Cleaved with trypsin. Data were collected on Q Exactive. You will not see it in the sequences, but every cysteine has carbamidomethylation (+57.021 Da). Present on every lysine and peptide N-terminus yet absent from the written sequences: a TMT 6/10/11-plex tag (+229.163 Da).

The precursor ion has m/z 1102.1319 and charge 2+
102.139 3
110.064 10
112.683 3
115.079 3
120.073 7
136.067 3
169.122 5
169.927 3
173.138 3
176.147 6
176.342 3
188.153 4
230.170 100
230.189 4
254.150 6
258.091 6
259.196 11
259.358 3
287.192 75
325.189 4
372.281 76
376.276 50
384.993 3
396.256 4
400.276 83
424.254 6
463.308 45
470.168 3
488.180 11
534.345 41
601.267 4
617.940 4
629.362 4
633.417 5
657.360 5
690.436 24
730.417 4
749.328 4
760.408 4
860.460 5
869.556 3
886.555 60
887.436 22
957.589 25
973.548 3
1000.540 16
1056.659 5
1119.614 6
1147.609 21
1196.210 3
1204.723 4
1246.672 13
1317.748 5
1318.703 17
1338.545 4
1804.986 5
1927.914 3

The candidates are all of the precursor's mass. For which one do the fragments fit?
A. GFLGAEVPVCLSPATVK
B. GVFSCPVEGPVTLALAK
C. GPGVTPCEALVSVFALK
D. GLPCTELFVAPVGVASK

Answer: D, GLPCTELFVAPVGVASK.

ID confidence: 0.99
Labelled peaks: 230.170: tag ion; 254.150: internal PVG; 258.091: internal PC; 259.196: a(1); 287.192: b(1); 325.189: internal APVG; 372.281: a(2); 376.276: y(1); 400.276: b(2); 424.254: internal PVGVA; 463.308: y(2); 488.180: internal PCTE; 534.345: y(3); 601.267: internal PCTEL; 629.362: a(4); 633.417: y(4); 657.360: b(4); 690.436: y(5); 886.555: y(7); 957.589: y(8); 1000.540: b(7); 1056.659: y(9); 1119.614: a(8); 1147.609: b(8); 1246.672: b(9)